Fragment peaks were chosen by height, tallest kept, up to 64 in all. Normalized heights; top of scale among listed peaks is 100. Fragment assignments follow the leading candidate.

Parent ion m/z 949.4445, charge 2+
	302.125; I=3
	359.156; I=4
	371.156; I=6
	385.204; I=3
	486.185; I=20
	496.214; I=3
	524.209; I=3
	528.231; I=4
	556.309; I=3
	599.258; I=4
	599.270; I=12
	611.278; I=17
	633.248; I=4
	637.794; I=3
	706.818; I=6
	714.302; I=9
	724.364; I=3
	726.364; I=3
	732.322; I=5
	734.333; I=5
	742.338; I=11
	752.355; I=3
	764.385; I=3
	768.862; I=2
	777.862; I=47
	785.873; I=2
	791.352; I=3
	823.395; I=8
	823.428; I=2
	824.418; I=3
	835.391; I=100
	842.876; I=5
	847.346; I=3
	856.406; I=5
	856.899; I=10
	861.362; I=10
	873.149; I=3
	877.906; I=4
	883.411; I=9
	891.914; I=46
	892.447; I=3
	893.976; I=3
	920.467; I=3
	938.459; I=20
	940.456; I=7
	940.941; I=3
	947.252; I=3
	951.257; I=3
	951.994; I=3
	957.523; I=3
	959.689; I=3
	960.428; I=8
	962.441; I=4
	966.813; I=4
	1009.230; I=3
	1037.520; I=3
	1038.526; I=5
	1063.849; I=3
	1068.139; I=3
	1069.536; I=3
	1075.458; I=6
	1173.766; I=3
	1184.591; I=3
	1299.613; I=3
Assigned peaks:
ion	m/z
TDAA internal	359.16
PSDA internal	371.16
PSDAD internal	486.19
b(5)	528.23
b(6)	599.27
y(6)	611.28
PSDADF internal	633.25
b(7)	714.30
y(7)	724.36
y(14)-H2O^2+	734.33
y(15)-H2O^2+	777.86
y(8)	823.43
y(16)^2+	835.39
b(16)^2+	856.41
b(8)	861.36
b(17)^2+	891.91
y(9)	938.46
precursor-H2O^2+	940.46
precursor-NH3^2+	940.94
b(9)	960.43
y(10)	1037.52
b(10)	1075.46
y(11)	1184.59
y(12)	1299.61
Candidate sequences:
- LDPSDADFVDVIHTDAAP [99%]
PTMs: none | Mass error: +0.2 ppm | Matched intensity: 69% | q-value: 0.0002 | Protein match: Inactive pancreatic lipase-related protein 1 (Pnliprp1, Q5BKQ4) | Taxon: Mus musculus | Measured neutral mass: 1896.874 Da | Residues whose order the peaks leave open: L1-D2, P3-D5, H13-A16

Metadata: Source organism: Mus musculus. Conditions of this sample: material: pancreas; extract: endogenous peptide extract. These peptides were analyzed without prior protease digestion. Acquired on timsTOF HT.